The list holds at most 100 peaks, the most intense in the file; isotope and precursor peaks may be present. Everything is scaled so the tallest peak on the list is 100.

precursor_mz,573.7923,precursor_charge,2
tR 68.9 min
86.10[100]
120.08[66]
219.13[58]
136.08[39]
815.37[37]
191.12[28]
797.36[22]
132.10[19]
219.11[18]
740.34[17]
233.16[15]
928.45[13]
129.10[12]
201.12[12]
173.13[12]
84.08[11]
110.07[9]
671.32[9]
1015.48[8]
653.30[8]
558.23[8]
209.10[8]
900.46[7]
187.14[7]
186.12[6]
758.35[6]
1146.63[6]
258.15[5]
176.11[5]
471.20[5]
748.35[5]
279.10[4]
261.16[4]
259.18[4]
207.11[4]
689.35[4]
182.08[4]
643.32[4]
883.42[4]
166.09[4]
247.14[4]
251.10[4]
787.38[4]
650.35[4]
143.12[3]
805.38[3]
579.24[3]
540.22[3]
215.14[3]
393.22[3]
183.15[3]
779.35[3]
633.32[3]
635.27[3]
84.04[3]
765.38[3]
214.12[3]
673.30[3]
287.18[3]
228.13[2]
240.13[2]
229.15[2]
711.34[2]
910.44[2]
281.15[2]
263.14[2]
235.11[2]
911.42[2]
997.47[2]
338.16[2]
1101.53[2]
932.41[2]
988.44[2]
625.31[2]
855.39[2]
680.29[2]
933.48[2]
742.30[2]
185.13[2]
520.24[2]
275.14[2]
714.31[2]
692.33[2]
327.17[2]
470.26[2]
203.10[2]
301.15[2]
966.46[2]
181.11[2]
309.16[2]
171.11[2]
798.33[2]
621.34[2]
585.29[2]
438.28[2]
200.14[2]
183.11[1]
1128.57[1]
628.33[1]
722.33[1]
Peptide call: HAFDSLSGISL
Assignment confidence: confident, 99%
Modifications: none
Formula: C51H79N13O17
Calculated monoisotopic mass: 1145.5717 Da
Mass error: -1.4 ppm
Intensity explained: 65%
Bond coverage: 8 of 10
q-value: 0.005
Order not shown by the fragments: H1-A2, F3-D4
Matched peaks: 132.10 y1, 219.13 y2, 209.10 b2, 471.20 b4, 558.23 b5, 671.32 b6, 758.35 b7, 815.37 b8, 928.45 b9, 1015.48 b10, 201.12 y2-18, 338.16 b3-18, 540.22 b5-18, 653.30 b6-18, 740.34 b7-18, 797.36 b8-18, 910.44 b9-18, 997.47 b10-18, 181.11 a2, 643.32 a6, 787.38 a8, 900.46 a9, 143.12 int GI-28, 171.11 int GI, 191.12 int AF-28, 219.11 int AF, 240.13 int LSG-18, 258.15 int LSG, 86.10 imm. L/I, 110.07 imm. H, 120.08 imm. F

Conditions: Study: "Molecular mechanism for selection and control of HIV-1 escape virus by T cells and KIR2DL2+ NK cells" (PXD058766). The study covers Homo sapiens and Human immunodeficiency virus 1. Sample conditions: strain: CD4.221-C*12:02; material: B lymphoblastoid cells; treatment: HIV-1 NL4-3 PolV472A infection; genotype: virus Pol V472A mutant; time: 3 days post infection; extract: HLA class I peptides (W6/32 immunoprecipitation); fraction: even fraction pool. The spectra come from peptides that were not subjected to protease digestion. Instrument = Q Exactive HF.